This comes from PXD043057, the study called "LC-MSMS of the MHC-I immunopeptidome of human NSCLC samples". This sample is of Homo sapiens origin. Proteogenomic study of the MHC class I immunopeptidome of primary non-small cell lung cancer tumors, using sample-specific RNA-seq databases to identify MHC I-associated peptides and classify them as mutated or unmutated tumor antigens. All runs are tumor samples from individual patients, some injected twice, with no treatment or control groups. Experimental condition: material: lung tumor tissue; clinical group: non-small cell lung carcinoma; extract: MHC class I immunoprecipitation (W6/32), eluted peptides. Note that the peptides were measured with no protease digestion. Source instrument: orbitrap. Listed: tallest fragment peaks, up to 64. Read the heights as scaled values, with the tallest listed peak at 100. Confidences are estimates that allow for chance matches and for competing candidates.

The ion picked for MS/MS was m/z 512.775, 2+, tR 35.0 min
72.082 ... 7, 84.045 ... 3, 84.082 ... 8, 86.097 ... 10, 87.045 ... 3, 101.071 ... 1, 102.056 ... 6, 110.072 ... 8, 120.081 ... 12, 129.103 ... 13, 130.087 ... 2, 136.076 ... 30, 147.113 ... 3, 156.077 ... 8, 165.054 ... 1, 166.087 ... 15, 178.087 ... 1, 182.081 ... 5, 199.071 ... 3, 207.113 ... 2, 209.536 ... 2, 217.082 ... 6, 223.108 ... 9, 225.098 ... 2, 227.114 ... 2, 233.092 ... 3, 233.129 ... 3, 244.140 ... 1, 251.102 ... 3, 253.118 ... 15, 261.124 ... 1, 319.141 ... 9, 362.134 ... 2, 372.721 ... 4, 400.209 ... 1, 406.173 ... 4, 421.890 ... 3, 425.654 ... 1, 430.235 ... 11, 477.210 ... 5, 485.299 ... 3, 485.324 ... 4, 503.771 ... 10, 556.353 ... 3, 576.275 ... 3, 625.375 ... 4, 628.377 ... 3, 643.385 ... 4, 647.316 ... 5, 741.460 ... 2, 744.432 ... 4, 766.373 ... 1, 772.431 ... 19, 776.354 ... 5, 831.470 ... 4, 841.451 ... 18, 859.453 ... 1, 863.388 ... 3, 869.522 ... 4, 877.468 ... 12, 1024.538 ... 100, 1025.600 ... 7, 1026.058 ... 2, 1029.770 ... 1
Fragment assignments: 84.045 -> Imm-E-H2O, 84.082 -> Imm-K-NH3, 86.097 -> Imm-L/I, 102.056 -> Imm-E, 120.081 -> Imm-F, 166.087 -> y1, 227.114 -> b2-NH3, 244.140 -> b2, 253.118 -> y2, 430.235 -> b8++, 485.324 -> b4, 503.771 -> p-H2O++, 556.353 -> b5, 625.375 -> b6-H2O, 643.385 -> b6, 744.432 -> a7, 772.431 -> b7, 841.451 -> b8-H2O, 1024.538 -> p
Candidate sequences:
- SRLKASESF (confidence 99%)
Mods: none
Theoretical neutral mass: 1023.5349 Da
Share of listed intensity explained: 55%
Cleavages seen: 6 of 8
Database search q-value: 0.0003
Neutral mass: 1023.535 Da
Order taken from the database: S1-R2, L3-K4